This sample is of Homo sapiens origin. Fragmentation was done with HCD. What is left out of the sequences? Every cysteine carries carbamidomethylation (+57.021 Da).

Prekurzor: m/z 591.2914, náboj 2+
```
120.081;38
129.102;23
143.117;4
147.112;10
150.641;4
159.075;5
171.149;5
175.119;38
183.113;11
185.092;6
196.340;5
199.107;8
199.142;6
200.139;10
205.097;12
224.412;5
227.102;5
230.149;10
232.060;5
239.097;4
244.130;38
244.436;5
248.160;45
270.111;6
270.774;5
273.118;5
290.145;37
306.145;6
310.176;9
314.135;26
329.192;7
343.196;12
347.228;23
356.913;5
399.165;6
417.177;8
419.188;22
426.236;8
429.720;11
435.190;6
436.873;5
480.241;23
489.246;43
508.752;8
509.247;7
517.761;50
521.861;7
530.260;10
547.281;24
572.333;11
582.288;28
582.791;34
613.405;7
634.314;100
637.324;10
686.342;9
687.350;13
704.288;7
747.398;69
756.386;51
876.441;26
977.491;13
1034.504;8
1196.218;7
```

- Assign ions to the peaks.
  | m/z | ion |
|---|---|
| 634.314 | y5 |
| 747.398 | y6 |
| 517.761 | y9++ |
| 489.246 | y8++ |
| 120.081 | immonium F |
| 175.119 | y1 |
| 290.145 | y2 |
| 582.791 | p-H2O++ iso1 |
| 582.288 | p-H2O++ |
| 876.441 | y7 |
| 547.281 | y4 |
| 480.241 | y8-H2O++ |
| 419.188 | y3 |
| 977.491 | y8 |
| 205.097 | b2 |
| 429.720 | y7-H2O++ |
| 530.260 | b5-H2O |
| 417.177 | b4-H2O |
| 1034.504 | y9 |
| 508.752 | y9-H2O++ |
| 509.247 | y9-NH3++ |
| 306.145 | b3 |
| 435.190 | b4 |
| 159.075 | int(GT) |
| 273.118 | y2-NH3 |

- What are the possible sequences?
  FGTELSKEDR (0.99)

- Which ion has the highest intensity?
  m/z 634.314 corresponds to y5, i.e. the last 5 residues (SKEDR), charge 1+.